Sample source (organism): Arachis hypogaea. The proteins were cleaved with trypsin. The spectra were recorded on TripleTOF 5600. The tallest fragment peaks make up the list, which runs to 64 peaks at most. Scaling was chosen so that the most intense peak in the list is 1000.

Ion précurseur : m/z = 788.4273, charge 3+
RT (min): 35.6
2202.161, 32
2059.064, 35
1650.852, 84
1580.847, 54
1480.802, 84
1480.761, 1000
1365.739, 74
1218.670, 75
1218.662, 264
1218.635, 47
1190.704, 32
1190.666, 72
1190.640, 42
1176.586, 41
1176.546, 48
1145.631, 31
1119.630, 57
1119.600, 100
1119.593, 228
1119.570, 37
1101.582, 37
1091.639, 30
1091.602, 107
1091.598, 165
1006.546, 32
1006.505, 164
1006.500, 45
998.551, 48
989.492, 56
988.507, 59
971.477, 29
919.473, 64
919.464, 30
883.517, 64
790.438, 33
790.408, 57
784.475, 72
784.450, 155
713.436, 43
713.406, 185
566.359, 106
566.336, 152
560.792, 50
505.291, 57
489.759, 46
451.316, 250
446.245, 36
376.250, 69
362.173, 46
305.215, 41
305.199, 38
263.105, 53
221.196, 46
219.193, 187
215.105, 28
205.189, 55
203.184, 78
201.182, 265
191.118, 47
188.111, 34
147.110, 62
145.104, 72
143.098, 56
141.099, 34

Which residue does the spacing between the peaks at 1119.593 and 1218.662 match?
The spacing of 99.069 matches valine (V), whose residue mass is 99.068.

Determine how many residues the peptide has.
Residues: 15.

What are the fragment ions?
451.316 → y1
566.336 → y2
713.406 → y3
784.450 → y4
883.517 → y5
998.551 → y6
1145.631 → y7
376.250 → b1
505.291 → b2
790.438 → b4
919.473 → b5
1006.505 → b6
1119.593 → b7
1218.662 → b8
1365.739 → b9
1480.761 → b10
790.408 → b11 2+
1650.852 → b12
988.507 → b6-H2O
989.492 → b6-NH3
1101.582 → b7-H2O
1091.598 → a7
1190.666 → a8
362.173 → internal VFD

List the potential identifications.
(itraq8)-AEREESLVFDVAFDK(itraq8)
Est. probability: 99%

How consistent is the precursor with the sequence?
The error is -1.2 ppm, given a calculated m/z of 788.4283.

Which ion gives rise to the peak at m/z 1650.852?
The ion b12 accounts for m/z 1650.852: the first 12 residues (AEREESLVFDVA), charge 1+.

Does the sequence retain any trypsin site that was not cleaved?
Yes, 1; the enzyme did not cut after R3.

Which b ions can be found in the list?
b1, b2, b4, b5, b6, b7, b8, b9, b10, b11 and b12.